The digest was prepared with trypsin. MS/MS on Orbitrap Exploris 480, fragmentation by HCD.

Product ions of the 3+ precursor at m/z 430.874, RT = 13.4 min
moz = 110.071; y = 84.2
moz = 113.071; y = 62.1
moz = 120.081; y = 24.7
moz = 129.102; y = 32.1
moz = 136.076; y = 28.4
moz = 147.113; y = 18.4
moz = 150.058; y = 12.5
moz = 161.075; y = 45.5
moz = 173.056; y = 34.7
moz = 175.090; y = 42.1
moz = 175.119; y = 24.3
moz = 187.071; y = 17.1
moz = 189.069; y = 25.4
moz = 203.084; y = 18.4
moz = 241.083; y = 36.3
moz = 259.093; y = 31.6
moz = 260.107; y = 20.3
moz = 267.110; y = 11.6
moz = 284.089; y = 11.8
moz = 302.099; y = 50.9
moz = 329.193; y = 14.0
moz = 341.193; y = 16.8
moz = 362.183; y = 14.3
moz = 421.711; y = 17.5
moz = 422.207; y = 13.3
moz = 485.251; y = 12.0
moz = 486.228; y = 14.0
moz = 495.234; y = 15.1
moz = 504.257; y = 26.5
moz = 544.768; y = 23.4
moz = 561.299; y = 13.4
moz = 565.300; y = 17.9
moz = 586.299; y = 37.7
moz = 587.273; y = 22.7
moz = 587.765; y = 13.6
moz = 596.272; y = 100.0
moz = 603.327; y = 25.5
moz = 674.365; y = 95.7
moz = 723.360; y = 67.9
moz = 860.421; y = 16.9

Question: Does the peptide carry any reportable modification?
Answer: Negative.

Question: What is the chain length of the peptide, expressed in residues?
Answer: Number of residues: 10.

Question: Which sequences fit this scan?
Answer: VCVEHHTFYR (confidence 0.99)

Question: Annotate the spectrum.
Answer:
175.119	y1
485.251	y3
586.299	y4
723.360	y5
362.183	y5++
860.421	y6
495.234	y7++
544.768	y8++
596.272	y9++
203.084	b2
421.711	y6-H2O++
486.228	y7-H2O++
587.273	y9-H2O++
587.765	y9-NH3++
175.090	a2
267.110	internal EH
110.071	immonium H
120.081	immonium F
136.076	immonium Y

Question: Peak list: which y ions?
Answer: y1, y3, y4, y5, y6, y7, y8 and y9.

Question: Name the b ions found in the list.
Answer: b2.